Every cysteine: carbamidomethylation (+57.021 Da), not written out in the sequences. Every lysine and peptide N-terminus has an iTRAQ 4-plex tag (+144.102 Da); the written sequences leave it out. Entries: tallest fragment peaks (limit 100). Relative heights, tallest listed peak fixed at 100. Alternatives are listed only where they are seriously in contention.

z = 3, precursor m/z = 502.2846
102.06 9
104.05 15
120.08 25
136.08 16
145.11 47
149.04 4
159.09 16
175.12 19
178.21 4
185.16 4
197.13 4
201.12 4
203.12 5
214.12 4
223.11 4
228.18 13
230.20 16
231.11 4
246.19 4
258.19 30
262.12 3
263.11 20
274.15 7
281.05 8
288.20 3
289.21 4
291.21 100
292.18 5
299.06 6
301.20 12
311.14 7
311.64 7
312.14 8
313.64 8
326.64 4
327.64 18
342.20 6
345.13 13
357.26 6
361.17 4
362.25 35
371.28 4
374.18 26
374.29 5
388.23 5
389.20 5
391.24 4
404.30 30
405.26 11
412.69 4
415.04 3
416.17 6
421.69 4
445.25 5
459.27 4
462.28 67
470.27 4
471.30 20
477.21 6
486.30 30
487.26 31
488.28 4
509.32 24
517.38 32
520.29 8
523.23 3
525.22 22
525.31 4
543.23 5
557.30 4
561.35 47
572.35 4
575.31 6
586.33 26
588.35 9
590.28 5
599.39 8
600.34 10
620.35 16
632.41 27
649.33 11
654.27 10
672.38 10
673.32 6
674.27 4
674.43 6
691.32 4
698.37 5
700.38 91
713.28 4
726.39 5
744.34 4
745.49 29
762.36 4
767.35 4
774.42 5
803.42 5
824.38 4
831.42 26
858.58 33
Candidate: NDIVNMLVGNK (very strong, 99%)
Calculated monoisotopic mass: 1503.8323 Da; Precursor mass error: -0.2 ppm; Share of listed intensity explained: 39%; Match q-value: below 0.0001; From protein: Ras-related protein Rab-18 (Rab18, P35293); Residues: 113-123
Assignments: 291.21: y1; 700.38: b5; 462.28: y3; 145.11: tag ion; 561.35: y4; 487.26: b3; 831.42: b6; 374.18: b2; 586.33: b4; 104.05: imm. M; 405.26: y2; 672.38: a5; 674.43: y5; 388.23: y2-NH3; 445.25: y3-NH3; 803.42: a6; 459.27: a3

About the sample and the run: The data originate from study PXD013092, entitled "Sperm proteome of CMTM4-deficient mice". The sample under study is from Mus musculus. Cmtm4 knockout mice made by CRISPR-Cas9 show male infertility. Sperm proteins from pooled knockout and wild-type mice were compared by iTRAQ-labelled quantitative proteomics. Sample details: material: sperm; itraq mix: Cmtm4 knockout and wild type. Digestion enzyme: trypsin. Tandem mass spectra were obtained on Q Exactive.